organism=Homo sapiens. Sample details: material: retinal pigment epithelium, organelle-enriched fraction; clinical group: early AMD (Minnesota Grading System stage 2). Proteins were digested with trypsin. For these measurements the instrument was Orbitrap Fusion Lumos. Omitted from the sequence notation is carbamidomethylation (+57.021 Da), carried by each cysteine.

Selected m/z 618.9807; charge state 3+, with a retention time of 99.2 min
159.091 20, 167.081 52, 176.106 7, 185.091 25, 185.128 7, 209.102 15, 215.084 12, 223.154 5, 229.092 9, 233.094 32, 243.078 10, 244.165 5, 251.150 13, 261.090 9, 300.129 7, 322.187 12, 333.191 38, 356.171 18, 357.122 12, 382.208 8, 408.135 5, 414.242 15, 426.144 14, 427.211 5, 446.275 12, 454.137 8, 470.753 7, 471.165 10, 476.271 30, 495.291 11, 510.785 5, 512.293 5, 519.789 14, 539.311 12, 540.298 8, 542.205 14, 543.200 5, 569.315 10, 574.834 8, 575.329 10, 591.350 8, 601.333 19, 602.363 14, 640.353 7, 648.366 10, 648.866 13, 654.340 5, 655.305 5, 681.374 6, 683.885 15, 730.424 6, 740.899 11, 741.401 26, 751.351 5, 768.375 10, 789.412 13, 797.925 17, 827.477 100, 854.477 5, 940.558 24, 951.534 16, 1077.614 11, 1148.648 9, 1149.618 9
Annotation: {"y2": 333.19, "y3": 446.28, "y5": 602.36, "y6": 730.42, "y7": 827.48, "y7²⁺": 414.24, "y8": 940.56, "y9": 1077.61, "y9²⁺": 539.31, "y10": 1148.65, "y10²⁺": 574.83, "y11²⁺": 648.37, "y12²⁺": 683.89, "y13²⁺": 740.90, "y14²⁺": 797.93, "b2": 261.09, "y14-NH3²⁺": 789.41, "b2-H2O": 243.08, "b3-H2O": 357.12, "b4-H2O": 471.17, "b5-H2O": 542.21, "a2": 233.09, "AH internal": 209.10, "HL-CO internal": 223.15, "NN internal": 229.09, "HL internal": 251.15, "NNA internal": 300.13, "AHL internal": 322.19, "FAH internal": 356.17, "PQGV internal": 382.21, "AFAH internal": 427.21, "PQGVI internal": 495.29, "PQGVIW internal": 681.37, "Imm-W": 159.09, "y11²⁺ iso1": 648.87}
ID: EMNNAFAHLPQGVIWK
Assignment confidence: confident
Modified residues: none | Theoretical neutral mass: 1853.9247 Da | Mass error: -2.4 ppm | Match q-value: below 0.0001 | Protein's organism: Homo sapiens | Precursor neutral mass: 1853.920 Da | Order not shown by the fragments: E1-M2, G12-V13, W15-K16